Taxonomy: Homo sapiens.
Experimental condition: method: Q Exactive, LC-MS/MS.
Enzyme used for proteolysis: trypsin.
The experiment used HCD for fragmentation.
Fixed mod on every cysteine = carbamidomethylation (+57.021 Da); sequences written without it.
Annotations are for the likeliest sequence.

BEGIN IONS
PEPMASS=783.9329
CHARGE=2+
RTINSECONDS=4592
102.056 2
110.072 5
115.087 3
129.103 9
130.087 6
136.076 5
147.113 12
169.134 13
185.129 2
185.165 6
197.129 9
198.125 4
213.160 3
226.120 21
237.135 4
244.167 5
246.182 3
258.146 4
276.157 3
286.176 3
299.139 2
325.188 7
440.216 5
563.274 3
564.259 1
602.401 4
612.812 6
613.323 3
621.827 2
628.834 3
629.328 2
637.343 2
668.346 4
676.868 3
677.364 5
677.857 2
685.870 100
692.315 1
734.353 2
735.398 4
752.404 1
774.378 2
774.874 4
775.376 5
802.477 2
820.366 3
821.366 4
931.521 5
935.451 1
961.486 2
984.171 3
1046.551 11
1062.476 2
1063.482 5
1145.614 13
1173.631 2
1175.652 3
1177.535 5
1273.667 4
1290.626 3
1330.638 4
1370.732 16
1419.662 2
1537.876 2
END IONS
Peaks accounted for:
147.113  y1+
246.182  y2+
602.401  y5+
802.477  y7+
931.521  y8+
1046.551  y9+
1145.614  y10+
1273.667  y11+
637.343  y11++
1370.732  y12+
685.870  y12++
735.398  y13++
197.129  b2+
129.103  y1-H2O+
130.087  y1-NH3+
628.834  y11-NH3++
676.868  y12-H2O++
677.364  y12-NH3++
169.134  a2+
198.125  int(PQ-CO)
226.120  int(PQ)
325.188  int(VPQ)
440.216  int(PQVD)
102.056  imm(E)
Match: PVPQVDEAETRVVK (firm, 99%)
Modifications: none
Formula: C68H115N19O23
Error: +6.3 ppm
Explained intensity: 68%
Bond coverage: 10 of 13
Source protein: Something about silencing protein 10 (UTP3, Q9NQZ2)
Protein positions: 192-205
Neutral mass: 1565.851 Da